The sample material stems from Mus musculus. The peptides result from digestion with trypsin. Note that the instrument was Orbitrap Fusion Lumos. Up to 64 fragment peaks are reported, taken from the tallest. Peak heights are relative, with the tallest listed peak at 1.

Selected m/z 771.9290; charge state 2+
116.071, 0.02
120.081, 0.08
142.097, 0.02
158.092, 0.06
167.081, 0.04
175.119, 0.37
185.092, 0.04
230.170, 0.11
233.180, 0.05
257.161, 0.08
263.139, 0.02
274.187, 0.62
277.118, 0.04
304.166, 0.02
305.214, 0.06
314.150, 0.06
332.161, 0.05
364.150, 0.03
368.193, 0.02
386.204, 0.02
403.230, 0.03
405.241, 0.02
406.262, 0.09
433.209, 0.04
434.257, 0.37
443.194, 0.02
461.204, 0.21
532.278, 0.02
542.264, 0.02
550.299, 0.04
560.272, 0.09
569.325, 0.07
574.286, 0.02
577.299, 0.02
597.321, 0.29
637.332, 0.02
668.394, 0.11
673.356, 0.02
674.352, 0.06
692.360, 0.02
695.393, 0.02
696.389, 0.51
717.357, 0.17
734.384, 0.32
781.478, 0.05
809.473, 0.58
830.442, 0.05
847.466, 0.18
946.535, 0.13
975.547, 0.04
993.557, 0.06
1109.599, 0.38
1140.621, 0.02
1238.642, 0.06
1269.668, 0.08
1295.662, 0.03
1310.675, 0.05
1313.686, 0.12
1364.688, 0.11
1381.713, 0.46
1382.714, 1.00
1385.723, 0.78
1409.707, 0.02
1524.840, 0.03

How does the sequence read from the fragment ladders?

Precursor neutral mass is 1541.843 Da (m/z 771.9290, charge state 2+).

y series, read from the C-terminus, beginning at water plus a proton (19.018):
y1 175.119: +156.101 = R
y2 274.187: +99.068 = V
y3 403.230: +129.043 = E
y4 550.299: +147.069 = F
y5 637.332: +87.033 = S
y6 734.384: +97.052 = P
y7 847.466: +113.082 = L/I
y8 946.535: +99.069 = V
y9 1109.599: +163.064 = Y
Step from the last y ion to MH+: 433.25 = E with the terminal +304.21

Reading the b ions from the N-terminus, with a proton (1.007) as the start:
b1 434.257: +433.250 = E with the terminal +304.21
b2 597.321: +163.064 = Y
b3 696.389: +99.068 = V
b4 809.473: +113.084 = L/I
b6 993.557: +184.084 = a mass that would fit P + S
b7 1140.621: +147.064 = F
b8 1269.668: +129.047 = E
Between the last b ion and the whole peptide (MH+ - H2O): 255.17 = a mass that would fit R + V

Peptide match (+304.21)-EYVLPSFEVR; calc. mass 1541.841 Da. The mass differences alone cannot distinguish L from I.

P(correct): 99%
What each peak is: 120.081 -> immonium F; 158.092 -> y1-17; 167.081 -> PS-18 internal; 175.119 -> y1; 185.092 -> PS internal; 257.161 -> y2-17; 263.139 -> YV internal; 274.187 -> y2; 277.118 -> FE internal; 305.214 -> cleaved tag; 314.150 -> PSF-18 internal; 332.161 -> PSF internal; 364.150 -> SFE internal; 386.204 -> y3-17; 403.230 -> y3; 406.262 -> a1; 434.257 -> b1; 461.204 -> PSFE internal; 550.299 -> y4; 560.272 -> PSFEV internal; 569.325 -> a2; 597.321 -> b2; 637.332 -> y5; 668.394 -> a3; 696.389 -> b3; 717.357 -> y6-17; 734.384 -> y6; 781.478 -> a4; 809.473 -> b4; 830.442 -> y7-17; 847.466 -> y7; 946.535 -> y8; 975.547 -> b6-18; 993.557 -> b6; 1109.599 -> y9; 1140.621 -> b7; 1269.668 -> b8